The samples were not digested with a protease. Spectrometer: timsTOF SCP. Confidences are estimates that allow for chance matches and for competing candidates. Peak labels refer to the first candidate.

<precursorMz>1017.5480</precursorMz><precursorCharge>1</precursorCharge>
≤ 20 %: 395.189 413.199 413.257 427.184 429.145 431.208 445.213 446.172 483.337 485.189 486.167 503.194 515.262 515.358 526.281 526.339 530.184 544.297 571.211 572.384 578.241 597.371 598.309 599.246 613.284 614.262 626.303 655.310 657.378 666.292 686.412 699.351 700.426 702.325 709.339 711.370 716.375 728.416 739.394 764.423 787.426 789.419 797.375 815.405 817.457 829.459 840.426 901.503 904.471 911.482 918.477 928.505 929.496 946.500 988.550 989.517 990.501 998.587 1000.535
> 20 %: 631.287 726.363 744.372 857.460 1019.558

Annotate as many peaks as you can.
y5	515.358
y6	572.384
y7	686.412
y8	817.457
y9	946.500
b4	446.172
b5	503.194
b6	631.287
b7	744.372
b8	857.460
b9	928.505
y9-NH3	929.496
b5-H2O	485.189
b5-NH3	486.167
b6-H2O	613.284
b6-NH3	614.262
b7-H2O	726.363
b8-NH3	840.426
b9-NH3	911.482
a7	716.375
a8	829.459
parent-NH3	1000.535
internal NGKL	413.257
internal MNGK	431.208

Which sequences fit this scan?
AEMNGKLIAA
Match confidence: 99%

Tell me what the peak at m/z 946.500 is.
m/z 946.500 is due to y9, that is, the last 9 residues (EMNGKLIAA), charge 1+.

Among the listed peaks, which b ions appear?
b4, b5, b6, b7, b8 and b9.